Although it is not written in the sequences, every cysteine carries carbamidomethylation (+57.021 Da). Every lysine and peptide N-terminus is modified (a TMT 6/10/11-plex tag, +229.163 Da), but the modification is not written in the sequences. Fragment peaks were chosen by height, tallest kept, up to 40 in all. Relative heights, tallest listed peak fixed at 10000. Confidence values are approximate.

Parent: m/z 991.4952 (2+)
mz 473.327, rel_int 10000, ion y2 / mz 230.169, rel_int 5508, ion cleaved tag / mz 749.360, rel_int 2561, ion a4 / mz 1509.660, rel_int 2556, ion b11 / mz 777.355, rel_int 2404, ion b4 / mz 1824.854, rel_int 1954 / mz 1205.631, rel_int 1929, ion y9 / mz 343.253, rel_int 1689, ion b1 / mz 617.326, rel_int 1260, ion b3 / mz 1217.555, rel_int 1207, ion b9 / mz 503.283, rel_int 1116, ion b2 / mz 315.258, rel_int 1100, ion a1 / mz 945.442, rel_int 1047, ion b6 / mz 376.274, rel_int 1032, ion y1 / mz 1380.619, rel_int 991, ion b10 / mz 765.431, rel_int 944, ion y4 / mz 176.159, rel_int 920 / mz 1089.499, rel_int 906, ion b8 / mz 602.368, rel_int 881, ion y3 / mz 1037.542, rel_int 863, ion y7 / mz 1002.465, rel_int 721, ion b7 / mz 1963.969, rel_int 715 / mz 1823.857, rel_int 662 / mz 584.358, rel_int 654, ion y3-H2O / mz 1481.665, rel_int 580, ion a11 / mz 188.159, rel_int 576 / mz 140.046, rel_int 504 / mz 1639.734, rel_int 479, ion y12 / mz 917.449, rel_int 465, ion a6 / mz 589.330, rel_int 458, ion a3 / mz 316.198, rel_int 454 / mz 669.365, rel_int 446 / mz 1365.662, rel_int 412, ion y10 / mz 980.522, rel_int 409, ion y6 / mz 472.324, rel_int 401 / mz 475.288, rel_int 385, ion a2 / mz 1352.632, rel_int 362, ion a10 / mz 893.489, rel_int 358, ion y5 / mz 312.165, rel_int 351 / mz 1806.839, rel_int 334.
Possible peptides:
#1 LCNCPAGSQYEPK - secure, 99%
PTMs: only the fixed ones | Elemental formula: C79[13C]8H138N20[15N]2O26S2 | Theoretical neutral mass: 1980.9803 Da | Cleavages seen: 11 of 12 | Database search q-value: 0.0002 | Species: Nematostella vectensis | Stretches of unproven order: P5-A6

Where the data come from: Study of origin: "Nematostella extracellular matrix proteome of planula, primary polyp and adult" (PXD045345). Source organism: Nematostella vectensis. Sample details: material: decellularized mesoglea (extracellular matrix). enzyme=trypsin. Note that the instrument was Q Exactive.